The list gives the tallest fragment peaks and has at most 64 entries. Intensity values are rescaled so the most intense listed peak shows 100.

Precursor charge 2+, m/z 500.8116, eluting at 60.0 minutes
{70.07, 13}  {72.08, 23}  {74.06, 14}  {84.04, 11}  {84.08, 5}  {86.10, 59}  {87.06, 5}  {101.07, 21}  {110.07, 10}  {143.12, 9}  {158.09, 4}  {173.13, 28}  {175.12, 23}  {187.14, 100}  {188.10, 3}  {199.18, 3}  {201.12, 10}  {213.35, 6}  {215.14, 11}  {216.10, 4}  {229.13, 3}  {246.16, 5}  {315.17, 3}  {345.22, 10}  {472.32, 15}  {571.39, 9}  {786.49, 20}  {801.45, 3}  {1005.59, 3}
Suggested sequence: TLNTVLLAR (99%)
Modifications: none
Molecular formula: C44H81N13O13
Calculated monoisotopic mass: 999.6077 Da
Matched intensity: 78%
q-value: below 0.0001
Order not shown by the fragments: T1-L2, N3-T4
Assignments: y1 175.12 | y2 246.16 | y4 472.32 | y5 571.39 | y7 786.49 | b2 215.14 | y1-NH3 158.09 | y2-NH3 229.13 | a1 74.06 | a2 187.14 | TV-CO internal 173.13 | NT-CO internal 188.10 | TV internal 201.12 | NT internal 216.10 | NTV internal 315.17 | immonium V 72.08 | immonium L/I 86.10 | immonium N 87.06

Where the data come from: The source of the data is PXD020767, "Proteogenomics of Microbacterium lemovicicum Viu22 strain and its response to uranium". The sample material stems from Microbacterium sp. LEw-1055. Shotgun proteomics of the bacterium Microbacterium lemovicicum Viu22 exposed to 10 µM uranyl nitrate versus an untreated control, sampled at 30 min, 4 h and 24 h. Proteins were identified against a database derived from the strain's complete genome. Sample conditions: strain: Viu22. Proteins were subjected to digestion with trypsin. Mass spectrometer: Q Exactive HF.